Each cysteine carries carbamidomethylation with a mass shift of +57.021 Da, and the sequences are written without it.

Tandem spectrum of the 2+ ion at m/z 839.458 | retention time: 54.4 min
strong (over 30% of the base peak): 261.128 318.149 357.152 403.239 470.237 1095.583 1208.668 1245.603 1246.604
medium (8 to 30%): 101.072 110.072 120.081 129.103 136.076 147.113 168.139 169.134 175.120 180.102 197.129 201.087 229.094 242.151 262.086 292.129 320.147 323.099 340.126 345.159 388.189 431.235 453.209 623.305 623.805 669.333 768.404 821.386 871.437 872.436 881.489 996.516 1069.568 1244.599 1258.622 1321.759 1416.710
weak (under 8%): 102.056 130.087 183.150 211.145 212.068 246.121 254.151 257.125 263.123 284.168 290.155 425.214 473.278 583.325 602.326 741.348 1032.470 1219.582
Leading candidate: NNQIIVDLVEQQHK 99%
Formula: C72H120N22O24
Theoretical neutral mass: 1676.8846 Da
Backbone bonds with an ion: 9 of 13
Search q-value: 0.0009
Source protein: Unconventional myosin-Id (MYO1D, O94832)
Residues: 437-450
Organism: Homo sapiens
Precursor neutral mass: 1676.901 Da
Residues the ladder does not order: E10-H13
Fragment matches: 101.072 Imm-Q, 102.056 Imm-E, 110.072 Imm-H, 129.103 y1-H2O, 130.087 y1-NH3, 147.113 y1, 212.068 b2-NH3, 229.094 b2, 340.126 b3-NH3, 357.152 b3, 453.209 b4-NH3, 470.237 b4, 583.325 b5, 669.333 y5, 768.404 y6, 881.489 y7, 996.516 y8, 1095.583 y9, 1208.668 y10, 1321.759 y11

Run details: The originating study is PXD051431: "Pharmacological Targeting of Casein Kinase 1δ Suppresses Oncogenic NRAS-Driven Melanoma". Species: Homo sapiens. The study asks how oncogenic NRAS Q61 mutants are stabilised in melanoma and identifies CK1δ and the deubiquitinase USP46 as regulators. Tandem affinity purification coupled to mass spectrometry was used to find interactors of FLAG-S-tagged NRAS Q61R and USP46, compared with an empty vector control, in melanoma cells. Experimental condition: strain: SK-MEL-103; material: cells; treatment: bait: FLAG-S-NRAS Q61R; extract: tandem affinity purification (anti-FLAG then S-protein). The protease here was trypsin. Note that the data were acquired on Q Exactive with HCD fragmentation.